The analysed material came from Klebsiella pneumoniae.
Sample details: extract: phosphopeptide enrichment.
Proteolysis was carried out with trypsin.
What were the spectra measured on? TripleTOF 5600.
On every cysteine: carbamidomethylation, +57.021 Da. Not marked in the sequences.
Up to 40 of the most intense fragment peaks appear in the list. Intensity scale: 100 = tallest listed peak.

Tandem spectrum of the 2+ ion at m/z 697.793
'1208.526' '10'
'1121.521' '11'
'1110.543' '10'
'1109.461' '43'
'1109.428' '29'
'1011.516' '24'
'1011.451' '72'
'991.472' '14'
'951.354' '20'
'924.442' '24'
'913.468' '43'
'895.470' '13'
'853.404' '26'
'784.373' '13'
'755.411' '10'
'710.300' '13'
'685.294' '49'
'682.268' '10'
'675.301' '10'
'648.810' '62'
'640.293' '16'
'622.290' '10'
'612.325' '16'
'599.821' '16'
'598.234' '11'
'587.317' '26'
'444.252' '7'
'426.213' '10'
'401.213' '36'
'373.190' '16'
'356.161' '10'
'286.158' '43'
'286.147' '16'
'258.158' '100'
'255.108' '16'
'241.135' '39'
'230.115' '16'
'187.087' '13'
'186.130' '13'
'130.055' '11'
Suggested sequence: WVSAS(ph)VSVGS(ph)QK, 98%
Share of listed intensity explained: 61%
Precursor neutral mass: 1393.571 Da
Peak annotations:
y6 685.294
y7 784.373
y8 951.354
y10 1109.428
y11 1208.526
b2 286.158
b3 373.190
b6 710.300
y4-H3PO4 401.213
y6-H3PO4 587.317
y8-H3PO4 853.404
y9-H3PO4 924.442
y10-H3PO4 1011.451
y11-H3PO4 1110.543
b4-H2O 426.213
b6-H3PO4 612.325
a2 258.158
precursor-H3PO4^2+ 648.810